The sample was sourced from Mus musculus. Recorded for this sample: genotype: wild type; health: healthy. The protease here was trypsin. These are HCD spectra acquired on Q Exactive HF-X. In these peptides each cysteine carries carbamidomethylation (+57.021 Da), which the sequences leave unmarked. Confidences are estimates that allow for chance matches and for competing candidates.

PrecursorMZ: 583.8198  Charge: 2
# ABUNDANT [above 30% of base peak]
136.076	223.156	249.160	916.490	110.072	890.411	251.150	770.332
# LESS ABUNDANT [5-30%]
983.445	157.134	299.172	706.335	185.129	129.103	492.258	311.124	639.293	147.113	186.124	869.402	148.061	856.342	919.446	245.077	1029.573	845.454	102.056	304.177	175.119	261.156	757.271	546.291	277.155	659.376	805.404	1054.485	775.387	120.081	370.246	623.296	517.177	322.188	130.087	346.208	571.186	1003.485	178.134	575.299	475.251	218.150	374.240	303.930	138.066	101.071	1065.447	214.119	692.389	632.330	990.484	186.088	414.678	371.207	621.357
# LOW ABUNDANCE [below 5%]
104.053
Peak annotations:
- 147.113: y1 +K
- 218.150: y2 +A
- 346.208: y3 +Q
- 475.251: y4 +E
- 546.291: y5 +A
- 659.376: y6 +L
- 845.454: y7 +W
- 916.490: y8 +A
- 1029.573: y9 +I
- 251.150: b2 +HI
- 322.188: b3 +A
- 621.357: b5 +WL
- 692.389: b6 +A
- 129.103: y1-18
- 130.087: y1-17
- 304.177: b3-18
- 223.156: a2
- 371.207: internal IAW
- 101.071: Imm-Q
- 102.056: Imm-E
- 110.072: Imm-H
Ranking:
1) HIAWLAEQAK (0.99)
Molecular formula: C54H83N15O14; Calculated mass: 1165.6244 Da; Error: +0.6 ppm; Intensity explained: 37%; Protein match: Beta-2-syntrophin (Sntb2, Q61235); Location: 308-317; Neutral mass: 1165.625 Da